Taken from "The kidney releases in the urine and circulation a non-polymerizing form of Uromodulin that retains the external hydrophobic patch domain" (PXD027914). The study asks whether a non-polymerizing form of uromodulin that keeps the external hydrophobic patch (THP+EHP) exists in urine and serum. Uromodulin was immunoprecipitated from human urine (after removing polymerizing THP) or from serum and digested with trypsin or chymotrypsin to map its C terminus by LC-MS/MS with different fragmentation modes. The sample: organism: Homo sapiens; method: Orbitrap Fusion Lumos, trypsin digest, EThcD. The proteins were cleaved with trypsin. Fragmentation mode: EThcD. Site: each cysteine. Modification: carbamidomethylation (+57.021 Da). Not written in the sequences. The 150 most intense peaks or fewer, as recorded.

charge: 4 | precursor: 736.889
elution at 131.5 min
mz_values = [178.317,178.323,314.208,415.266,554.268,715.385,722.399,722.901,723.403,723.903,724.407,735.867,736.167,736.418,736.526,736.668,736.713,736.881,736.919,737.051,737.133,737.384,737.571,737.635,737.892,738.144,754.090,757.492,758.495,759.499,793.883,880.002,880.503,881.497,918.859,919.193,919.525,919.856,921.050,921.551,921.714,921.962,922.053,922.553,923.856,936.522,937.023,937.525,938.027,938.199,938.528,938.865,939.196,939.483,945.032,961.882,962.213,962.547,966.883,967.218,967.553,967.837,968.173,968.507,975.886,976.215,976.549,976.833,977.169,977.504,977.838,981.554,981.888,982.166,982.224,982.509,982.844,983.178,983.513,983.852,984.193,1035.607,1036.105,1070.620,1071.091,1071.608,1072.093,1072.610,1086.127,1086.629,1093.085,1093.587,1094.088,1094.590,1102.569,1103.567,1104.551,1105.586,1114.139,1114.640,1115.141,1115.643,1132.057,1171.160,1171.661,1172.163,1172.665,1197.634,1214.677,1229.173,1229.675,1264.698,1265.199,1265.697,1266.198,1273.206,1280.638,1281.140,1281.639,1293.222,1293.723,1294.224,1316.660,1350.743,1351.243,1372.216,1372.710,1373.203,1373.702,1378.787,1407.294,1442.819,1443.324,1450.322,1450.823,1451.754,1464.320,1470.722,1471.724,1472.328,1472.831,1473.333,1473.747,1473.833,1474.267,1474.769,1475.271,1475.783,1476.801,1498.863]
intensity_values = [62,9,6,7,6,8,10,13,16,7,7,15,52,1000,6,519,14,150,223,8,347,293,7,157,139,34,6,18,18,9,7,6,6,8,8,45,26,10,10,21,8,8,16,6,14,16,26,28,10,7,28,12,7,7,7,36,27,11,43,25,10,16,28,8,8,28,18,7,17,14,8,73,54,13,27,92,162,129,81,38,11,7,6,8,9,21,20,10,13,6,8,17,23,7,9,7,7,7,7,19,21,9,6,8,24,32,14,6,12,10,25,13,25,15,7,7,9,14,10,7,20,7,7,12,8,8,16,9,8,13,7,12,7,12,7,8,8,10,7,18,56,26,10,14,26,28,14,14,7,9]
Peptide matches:
* EGNVHGLWHIFYDSPEHLIAVQALAK (0.90)
Mods: none
Elemental formula: C137H202N36O37
Theoretical neutral mass: 2943.5032 Da
Explained intensity: 19%
Residues whose order the peaks leave open: E1-H5, G6-Q22, A23-L24, A25-K26
Peak assignments:
m/z 554.27: c5
m/z 1280.64: c22^2
m/z 1372.71: c24^2
m/z 314.21: y3-NH3
m/z 1476.80: z14+H
m/z 736.88: precursor^4
m/z 737.13: precursor^4 M+1
m/z 737.38: precursor^4 M+2
m/z 737.64: precursor^4 M+3
m/z 1281.14: c22^2 M+1
m/z 1281.64: c22^2 M+2
m/z 1373.20: c24^2 M+1
m/z 1373.70: c24^2 M+2